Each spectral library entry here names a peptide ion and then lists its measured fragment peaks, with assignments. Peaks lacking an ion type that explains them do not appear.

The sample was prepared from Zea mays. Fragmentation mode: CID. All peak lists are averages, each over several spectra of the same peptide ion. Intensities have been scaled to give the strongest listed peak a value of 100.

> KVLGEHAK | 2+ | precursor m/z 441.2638
228.169(9%) (b2)
267.102(4%) (int(EH))
313.256(12%) (a3)
323.235(5%) (b3-H2O)
324.121(14%) (int(GEH))
355.201(3%) (y3)
399.216(3%) (int(VLGE))
432.249(7%) (precursor-H2O++)
437.205(12%) (int(LGEH))
484.238(5%) (y4)
541.259(36%) (y5)
636.318(7%) (y6-H2O)
654.347(100%) (y6)
664.371(3%) (b6)
735.397(14%) (b7)
753.409(89%) (y7)
Match probability: 0.99

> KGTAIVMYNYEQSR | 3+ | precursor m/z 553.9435
373.180(17%) (y3-NH3)
390.200(20%) (y3)
471.287(31%) (b5)
502.214(15%) (y4-NH3)
519.244(79%) (y4)
542.352(15%) (a6)
570.352(90%) (b6)
682.306(75%) (y5)
701.389(100%) (b7)
779.315(27%) (y6-NH3)
796.349(60%) (y6)
864.452(18%) (b8)
942.382(25%) (y7-NH3)
959.404(44%) (y7)
978.494(23%) (b9)
1073.418(15%) (y8-NH3)
Match probability: 0.99

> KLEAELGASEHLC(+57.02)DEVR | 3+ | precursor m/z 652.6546
464.713(16%) (y7++)
518.249(17%) (y4)
571.299(16%) (b5)
572.746(11%) (y9++)
583.288(30%) (b11++)
636.775(37%) (y11++)
646.643(22%) (precursor-H2O+++)
646.971(50%) (precursor-NH3+++)
678.277(70%) (y5)
693.317(35%) (y12++)
757.837(25%) (y13++)
791.360(73%) (y6)
793.355(62%) (y14++)
841.877(14%) (b15++)
848.872(18%) (y15-H2O++)
857.877(100%) (y15++)
899.475(10%) (b9)
914.418(70%) (y16++)
928.415(34%) (y7)
1028.515(22%) (b10)
1272.549(12%) (y11)
Match probability: 0.99

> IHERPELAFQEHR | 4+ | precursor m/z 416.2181
286.143(14%) (int(ER))
294.164(13%) (y2-H2O)
312.171(75%) (y2)
381.692(47%) (b6++)
423.202(38%) (y3-H2O)
424.190(17%) (y3-NH3)
438.232(15%) (b7++)
441.211(81%) (y3)
460.246(29%) (int(LAFQ))
512.238(67%) (int(ERPE))
516.918(23%) (y12+++)
517.254(32%) (y12+++ iso1)
547.286(43%) (b9++)
552.242(100%) (y4-NH3)
554.768(15%) (y9-H2O++)
569.269(91%) (y4)
633.313(13%) (y10-NH3++)
699.314(27%) (y5-NH3)
706.347(25%) (y11++)
716.336(62%) (y5)
717.348(35%) (y5 iso1)
734.383(41%) (a6)
762.379(73%) (b6)
770.347(15%) (y6-NH3)
787.372(34%) (y6)
875.463(15%) (b7)
918.499(24%) (a8)
946.498(39%) (b8)
Match probability: 0.99

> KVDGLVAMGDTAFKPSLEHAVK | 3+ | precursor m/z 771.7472
513.296(14%) (b5)
612.361(23%) (b6)
635.303(9%) (int(PSLEHA))
664.361(23%) (y12++)
765.733(17%) (precursor-H2O+++)
766.065(30%) (precursor-NH3+++)
814.435(15%) (b8)
815.904(9%) (y15++)
851.424(15%) (y16++)
880.476(100%) (y8)
900.957(17%) (y17++)
901.454(21%) (y17++ iso1)
986.002(20%) (y19++)
986.492(27%) (b10)
1043.522(36%) (y20++)
1093.053(17%) (y21++)
1158.561(14%) (b12)
1305.635(10%) (b13)
1306.634(10%) (b13 iso1)
Match probability: 0.99